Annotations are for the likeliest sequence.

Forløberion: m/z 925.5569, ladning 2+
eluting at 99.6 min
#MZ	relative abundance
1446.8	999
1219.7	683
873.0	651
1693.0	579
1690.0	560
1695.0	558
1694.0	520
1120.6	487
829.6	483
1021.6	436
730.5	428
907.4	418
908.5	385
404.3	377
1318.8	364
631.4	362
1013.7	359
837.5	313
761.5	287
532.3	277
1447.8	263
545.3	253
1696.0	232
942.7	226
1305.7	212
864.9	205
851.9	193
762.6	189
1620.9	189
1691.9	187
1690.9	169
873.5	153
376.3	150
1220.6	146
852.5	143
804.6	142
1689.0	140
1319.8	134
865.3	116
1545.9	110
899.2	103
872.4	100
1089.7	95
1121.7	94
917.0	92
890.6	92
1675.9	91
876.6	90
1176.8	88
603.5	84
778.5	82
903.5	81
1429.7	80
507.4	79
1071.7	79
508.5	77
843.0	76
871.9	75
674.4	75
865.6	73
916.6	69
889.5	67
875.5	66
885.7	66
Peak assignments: 545.3 y5, 674.4 y6, 837.5 y7, 908.5 y8, 1021.6 y9, 1120.6 y10, 1219.7 y11, 1318.8 y12, 1446.8 y13, 404.3 b1, 532.3 b2, 631.4 b3, 730.5 b4, 829.6 b5, 942.7 b6, 1013.7 b7, 1176.8 b8, 1305.7 b9, 1675.9 b13, 890.6 y8-H2O, 1429.7 y13-NH3, 376.3 a1, 603.5 a3, 916.6 prec-H2O++, 1121.7 y10 M+1, 1220.6 y11 M+1, 1319.8 y12 M+1, 1447.8 y13 M+1
Assignment: [+304.2071]-VQVVVLAYETGLVR
ID confidence: 99%
Lower-ranked matches: nothing close
Modified residues: a TMTpro tag on the N-terminus
Calculated monoisotopic mass: 1849.0998 Da
Intensity explained: 53%
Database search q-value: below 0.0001

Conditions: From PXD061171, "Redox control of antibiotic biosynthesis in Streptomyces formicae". The biological material was derived from Streptomyces formicae. The sample: material: whole-cell biomass; medium: SFM agar; time: 5 days growth. The enzyme used for digestion was trypsin. Run on Orbitrap Eclipse, fragmented with CID. MS2 resolution: low (0.5 m/z tolerance).